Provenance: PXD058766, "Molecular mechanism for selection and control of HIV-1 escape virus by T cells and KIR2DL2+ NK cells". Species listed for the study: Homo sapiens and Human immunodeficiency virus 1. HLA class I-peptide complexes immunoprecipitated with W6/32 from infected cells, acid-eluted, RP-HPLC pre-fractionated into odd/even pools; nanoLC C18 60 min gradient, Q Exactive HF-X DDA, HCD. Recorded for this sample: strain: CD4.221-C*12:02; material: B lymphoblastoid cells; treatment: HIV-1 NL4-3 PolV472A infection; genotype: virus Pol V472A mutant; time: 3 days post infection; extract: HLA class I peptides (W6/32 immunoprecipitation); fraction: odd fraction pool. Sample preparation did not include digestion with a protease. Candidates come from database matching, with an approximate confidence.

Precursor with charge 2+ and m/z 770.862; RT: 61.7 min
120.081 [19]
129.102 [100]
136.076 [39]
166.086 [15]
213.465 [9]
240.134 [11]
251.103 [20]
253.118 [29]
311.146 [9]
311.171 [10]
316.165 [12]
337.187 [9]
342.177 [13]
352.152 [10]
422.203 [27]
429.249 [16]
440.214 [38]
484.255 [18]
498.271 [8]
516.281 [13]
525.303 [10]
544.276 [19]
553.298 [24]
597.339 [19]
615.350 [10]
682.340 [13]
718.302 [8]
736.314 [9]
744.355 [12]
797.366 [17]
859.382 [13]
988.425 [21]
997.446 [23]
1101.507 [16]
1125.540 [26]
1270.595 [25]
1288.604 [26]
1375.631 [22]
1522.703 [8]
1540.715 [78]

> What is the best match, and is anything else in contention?
[-17.0265]-QAKEIEDAEKYSF (firm)

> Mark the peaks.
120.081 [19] imm. F
129.102 [100] none
136.076 [39] imm. Y
166.086 [15] y1
213.465 [9] none
240.134 [11] none
251.103 [20] int YS
253.118 [29] y2
311.146 [9] none
311.171 [10] b3
316.165 [12] none
337.187 [9] none
342.177 [13] none
352.152 [10] none
422.203 [27] b4-H2O
429.249 [16] none
440.214 [38] b4
484.255 [18] none
498.271 [8] none
516.281 [13] none
525.303 [10] a5
544.276 [19] y4
553.298 [24] b5
597.339 [19] none
615.350 [10] none
682.340 [13] b6
718.302 [8] none
736.314 [9] none
744.355 [12] y6
797.366 [17] b7
859.382 [13] y7
988.425 [21] y8
997.446 [23] b9
1101.507 [16] y9
1125.540 [26] b10
1270.595 [25] b11-H2O
1288.604 [26] b11
1375.631 [22] b12
1522.703 [8] none
1540.715 [78] precursor

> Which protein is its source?
S-adenosylhomocysteine hydrolase-like protein 1 (AHCYL1, O43865, Homo sapiens), residues 18 to 30.

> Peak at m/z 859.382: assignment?
The peak at m/z 859.382 is the ion y7, which here means the last 7 residues (DAEKYSF), charge 1+.

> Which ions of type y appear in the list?
y1, y2, y4, y6, y7, y8 and y9.

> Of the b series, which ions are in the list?
b3, b4, b5, b6, b7, b9, b10, b11 and b12.